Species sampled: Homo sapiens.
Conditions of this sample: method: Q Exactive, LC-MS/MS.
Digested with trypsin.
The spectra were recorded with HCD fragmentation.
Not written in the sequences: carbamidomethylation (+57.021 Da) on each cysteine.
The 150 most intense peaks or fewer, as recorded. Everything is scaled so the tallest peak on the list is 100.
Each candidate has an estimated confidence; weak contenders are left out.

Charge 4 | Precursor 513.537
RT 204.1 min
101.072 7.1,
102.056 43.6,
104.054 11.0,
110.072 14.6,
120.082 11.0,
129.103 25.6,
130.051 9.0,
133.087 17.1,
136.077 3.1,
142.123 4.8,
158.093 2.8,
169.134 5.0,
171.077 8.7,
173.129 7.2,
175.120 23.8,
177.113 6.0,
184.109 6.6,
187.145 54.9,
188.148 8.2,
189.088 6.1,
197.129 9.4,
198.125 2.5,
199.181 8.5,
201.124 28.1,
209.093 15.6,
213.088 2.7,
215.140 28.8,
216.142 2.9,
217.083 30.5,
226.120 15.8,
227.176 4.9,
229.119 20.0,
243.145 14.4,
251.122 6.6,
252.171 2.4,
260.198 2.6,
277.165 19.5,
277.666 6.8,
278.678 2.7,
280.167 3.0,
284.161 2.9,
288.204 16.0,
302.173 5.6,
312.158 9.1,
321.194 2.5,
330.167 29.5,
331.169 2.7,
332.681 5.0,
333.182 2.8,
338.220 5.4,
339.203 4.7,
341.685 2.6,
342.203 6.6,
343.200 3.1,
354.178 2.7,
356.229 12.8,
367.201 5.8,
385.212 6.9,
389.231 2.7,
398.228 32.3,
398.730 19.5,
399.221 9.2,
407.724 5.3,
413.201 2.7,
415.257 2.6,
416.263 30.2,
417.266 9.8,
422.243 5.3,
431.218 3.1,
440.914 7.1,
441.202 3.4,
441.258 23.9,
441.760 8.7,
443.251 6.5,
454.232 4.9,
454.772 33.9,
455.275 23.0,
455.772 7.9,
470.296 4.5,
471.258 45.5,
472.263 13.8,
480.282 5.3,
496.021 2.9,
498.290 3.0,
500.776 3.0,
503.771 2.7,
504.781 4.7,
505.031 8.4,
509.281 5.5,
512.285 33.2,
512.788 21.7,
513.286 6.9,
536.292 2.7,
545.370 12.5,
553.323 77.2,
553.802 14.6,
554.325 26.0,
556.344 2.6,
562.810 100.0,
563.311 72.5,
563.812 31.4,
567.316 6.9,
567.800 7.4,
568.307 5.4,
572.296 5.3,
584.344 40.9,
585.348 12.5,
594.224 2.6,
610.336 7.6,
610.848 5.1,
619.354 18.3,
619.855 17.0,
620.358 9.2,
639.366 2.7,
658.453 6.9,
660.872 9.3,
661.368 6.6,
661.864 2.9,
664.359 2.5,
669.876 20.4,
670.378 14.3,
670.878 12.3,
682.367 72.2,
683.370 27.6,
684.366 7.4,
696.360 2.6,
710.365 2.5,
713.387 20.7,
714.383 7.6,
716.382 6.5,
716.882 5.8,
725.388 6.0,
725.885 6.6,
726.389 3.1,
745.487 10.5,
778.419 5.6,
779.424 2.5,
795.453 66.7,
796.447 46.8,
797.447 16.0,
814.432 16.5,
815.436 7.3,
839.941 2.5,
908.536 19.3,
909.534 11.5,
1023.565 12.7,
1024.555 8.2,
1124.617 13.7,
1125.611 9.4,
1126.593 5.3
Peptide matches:
1. NKLDLETLTDILQ[+0.9840]HQIR [65%]
2. NKLDLETLTDILEHQIR [35%]
Different peptides fit this precursor.
Fragment annotation, assuming the first: immonium Q = 101.07 | immonium E = 102.06 | immonium H = 110.07 | y1-NH3 = 158.09 | y1 = 175.12 | int TL-CO = 187.15 | int TL-CO 13C = 188.15 | int TD-CO = 189.09 | int TL-H2O = 197.13 | int IL-CO = 199.18 | int LD-CO = 201.12 | int TL = 215.14 | int TL 13C = 216.14 | int TD = 217.08 | b2-NH3 = 226.12 | int IL = 227.18 | int LD = 229.12 | b2 = 243.15 | y4 2+ = 277.17 | y4 2+ 13C = 277.67 | b5-NH3 2+ = 284.16 | y2 = 288.20 | int LTD-H2O = 312.16 | int LTD = 330.17 | int LTD 13C = 331.17 | b3-H2O = 338.22 | b3-NH3 = 339.20 | y5 2+ = 341.69 | int LDL = 342.20 | b3 = 356.23 | y6 2+ = 398.23 | y6 2+ 13C = 398.73 | b7 2+ = 407.72 | y3 = 416.26 | y3 13C = 417.27 | int TLTD = 431.22 | int LTDI = 443.25 | b4-NH3 = 454.23 | y7 2+ = 454.77 | y7 2+ 13C = 455.28 | int KLDL = 470.30 | b4 = 471.26 | b4 13C = 472.26 | y8-NH3 2+ = 503.77 | prec-NH3 4+ = 509.28 | y4-NH3 = 536.29 | y4 = 553.32 | y9-H2O 2+ = 553.80 | y4 13C = 554.33 | a5 = 556.34 | y9 2+ = 562.81 | y9 2+ 13C = 563.31 | y9 2+ 13C2 = 563.81 | b5-NH3 = 567.32 | b10 2+ = 572.30 | b5 = 584.34 | b5 13C = 585.35 | y10 2+ = 619.35 | y10 2+ 13C = 619.86 | y10 2+ 13C2 = 620.36 | y11-H2O 2+ = 660.87 | y11-H2O 2+ 13C = 661.37 | y11-H2O 2+ 13C2 = 661.86 | y11 2+ = 669.88 | y11 2+ 13C = 670.38 | y11 2+ 13C2 = 670.88 | y5 = 682.37 | y5 13C = 683.37 | b6-NH3 = 696.36 | b6 = 713.39 | y12-H2O 2+ = 725.39 | y12-NH3 2+ = 725.89 | y12-NH3 2+ 13C = 726.39 | y6-NH3 = 778.42 | y6-NH3 13C = 779.42 | y6 = 795.45 | b7 = 814.43 | b7 13C = 815.44 | y14-NH3 2+ = 839.94 | y7 = 908.54 | y7 13C = 909.53 | y8 = 1023.57 | y9 = 1124.62 | y9 13C = 1125.61